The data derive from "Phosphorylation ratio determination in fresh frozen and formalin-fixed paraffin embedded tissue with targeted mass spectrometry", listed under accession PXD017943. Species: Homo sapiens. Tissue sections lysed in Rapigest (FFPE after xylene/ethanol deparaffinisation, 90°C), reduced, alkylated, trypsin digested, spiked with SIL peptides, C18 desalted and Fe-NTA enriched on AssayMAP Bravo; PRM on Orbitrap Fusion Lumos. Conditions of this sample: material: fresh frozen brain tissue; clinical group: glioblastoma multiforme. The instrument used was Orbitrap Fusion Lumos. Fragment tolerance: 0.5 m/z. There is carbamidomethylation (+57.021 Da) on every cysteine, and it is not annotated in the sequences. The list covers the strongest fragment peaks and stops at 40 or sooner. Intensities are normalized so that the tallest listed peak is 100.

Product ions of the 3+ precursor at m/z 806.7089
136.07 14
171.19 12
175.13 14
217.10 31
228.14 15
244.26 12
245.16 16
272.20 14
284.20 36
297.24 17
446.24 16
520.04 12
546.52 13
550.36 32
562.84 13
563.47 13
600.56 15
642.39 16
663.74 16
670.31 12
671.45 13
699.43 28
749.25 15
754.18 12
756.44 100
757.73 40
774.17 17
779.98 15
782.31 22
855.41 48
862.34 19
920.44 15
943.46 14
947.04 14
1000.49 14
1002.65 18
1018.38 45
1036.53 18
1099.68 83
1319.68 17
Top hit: RAS(+79.97)PAPSDSSPGEPFVGGPVSSPR, fairly confident
Modifications: phosphorylation on S3 | Elemental formula: C100H157N30O38P | Theoretical neutral mass: 2417.1013 Da | Mass error: +1.5 ppm | Intensity explained: 60% | Protein match: PH domain leucine-rich repeat-containing protein phosphatase 1 (PHLPP1, O60346) | Order taken from the database: R1-A2, S3-D8, P11-E13, P19-V20
Identified fragments:
ion	m/z
y1	175.13
b2	228.14
y2	272.20
b3-98	297.24
y4	446.24
y11^2+	550.36
y6	642.39
y7	699.43
y8	756.44
precursor-98^3+	774.17
b15^2+	782.31
y9	855.41
b8	862.34
y10	1002.65
b10-18	1018.38
b10	1036.53
y11	1099.68
b13	1319.68